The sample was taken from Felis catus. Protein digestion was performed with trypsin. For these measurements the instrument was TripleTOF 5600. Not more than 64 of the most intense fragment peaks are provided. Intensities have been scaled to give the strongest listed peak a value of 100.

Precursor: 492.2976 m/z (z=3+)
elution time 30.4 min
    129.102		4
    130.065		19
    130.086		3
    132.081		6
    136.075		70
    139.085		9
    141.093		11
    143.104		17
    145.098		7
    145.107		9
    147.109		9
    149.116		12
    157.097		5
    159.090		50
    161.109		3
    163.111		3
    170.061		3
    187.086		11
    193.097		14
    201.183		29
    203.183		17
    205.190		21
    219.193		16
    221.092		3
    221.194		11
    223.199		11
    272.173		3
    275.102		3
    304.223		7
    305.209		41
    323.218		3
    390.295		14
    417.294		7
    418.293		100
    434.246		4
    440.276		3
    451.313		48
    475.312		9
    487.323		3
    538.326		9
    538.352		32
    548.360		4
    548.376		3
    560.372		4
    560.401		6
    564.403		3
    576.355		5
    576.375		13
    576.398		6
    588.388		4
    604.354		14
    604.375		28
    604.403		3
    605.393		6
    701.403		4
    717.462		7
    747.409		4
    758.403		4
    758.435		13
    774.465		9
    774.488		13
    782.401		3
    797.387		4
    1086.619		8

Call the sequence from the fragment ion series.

The precursor sits at m/z 492.2976 with charge 3+, so the neutral mass is 1473.871 Da.

The y ladder begins at 19.018 (water plus a proton) and is read from the C-terminus:
y1 451.313: +432.295 = K(+304.21)
y2 538.352: +87.039 = S
y3 701.403: +163.051 = Y
y4 758.435: +57.032 = G
Remainder from the last y ion to MH+: 716.44 = a gap that this step does not resolve

b ladder, read from the N-terminal end, beginning with a proton (1.007):
b1 418.293: +417.286 = L/I with the terminal +304.21
b2 604.375: +186.082 = W
b3 717.462: +113.087 = L/I
b4 774.488: +57.026 = G
From the final b ion to the whole peptide (MH+ minus water): 682.38 = a gap that this step does not resolve

matched_peptide = [iTRAQ8plex]-LWLGYSK[iTRAQ8plex]; calculated_mass = 1473.881 Da. The ladders do not distinguish L from I.

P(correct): 0.99
What each peak is: 136.075 [imm. Y], 159.090 [imm. W], 193.097 [internal-GY-CO], 221.092 [internal-GY], 390.295 [a(1)], 418.293 [b(1)], 451.313 [y(1)], 538.352 [y(2)], 576.375 [a(2)], 604.375 [b(2)], 701.403 [y(3)], 717.462 [b(3)], 758.435 [y(4)], 774.488 [b(4)]